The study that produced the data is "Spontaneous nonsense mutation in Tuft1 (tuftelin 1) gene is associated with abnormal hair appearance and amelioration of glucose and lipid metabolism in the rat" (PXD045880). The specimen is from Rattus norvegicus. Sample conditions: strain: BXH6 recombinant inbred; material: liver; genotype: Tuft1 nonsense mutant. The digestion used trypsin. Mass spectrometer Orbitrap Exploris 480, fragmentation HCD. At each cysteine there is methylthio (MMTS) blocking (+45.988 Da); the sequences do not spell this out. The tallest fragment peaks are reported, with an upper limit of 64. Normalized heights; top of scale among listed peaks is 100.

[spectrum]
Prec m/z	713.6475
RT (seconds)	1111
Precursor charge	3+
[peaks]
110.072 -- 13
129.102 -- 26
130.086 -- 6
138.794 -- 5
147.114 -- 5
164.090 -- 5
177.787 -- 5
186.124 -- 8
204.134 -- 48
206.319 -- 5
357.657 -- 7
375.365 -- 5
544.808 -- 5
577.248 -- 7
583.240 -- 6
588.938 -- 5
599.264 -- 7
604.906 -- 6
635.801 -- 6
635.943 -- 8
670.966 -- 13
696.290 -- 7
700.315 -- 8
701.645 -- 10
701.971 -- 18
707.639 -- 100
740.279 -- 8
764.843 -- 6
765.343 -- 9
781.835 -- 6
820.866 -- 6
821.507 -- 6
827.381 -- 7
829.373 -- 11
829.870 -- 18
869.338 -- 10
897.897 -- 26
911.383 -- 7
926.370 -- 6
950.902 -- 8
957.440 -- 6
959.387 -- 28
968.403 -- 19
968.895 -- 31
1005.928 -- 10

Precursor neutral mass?
Multiplying (m/z − 1.00728) by 3 gives a neutral mass of 2137.921 Da.

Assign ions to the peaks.
imm(H) = 110.072; y(1)-H2O = 129.102; y(1)-NH3 = 130.086; y(1) = 147.114; y(2)-H2O = 186.124; y(2) = 204.134; y(6)++ = 357.657; y(5) = 577.248; b(10)-H2O++ = 583.240; y(11)++ = 635.801; y(6)-H2O = 696.290; y(12)++ = 700.315; prec-H2O+++ = 707.639; b(6) = 740.279; y(13)++ = 764.843; y(13)++ isotope = 765.343; b(13)++ = 781.835; y(14)-NH3++ = 820.866; y(7) = 827.381; y(14)++ = 829.373; y(14)++ isotope = 829.870; b(7) = 869.338; y(15)++ = 897.897; b(16)-H2O++ = 959.387; b(16)++ = 968.403

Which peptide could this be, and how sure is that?
ESQHEEEGKEELHEEDGK (prob. 99%)

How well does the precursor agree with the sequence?
Taking 713.6418 as the calculated m/z, the error equals +8.0 ppm.

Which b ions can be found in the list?
b6, b7, b13 and b16.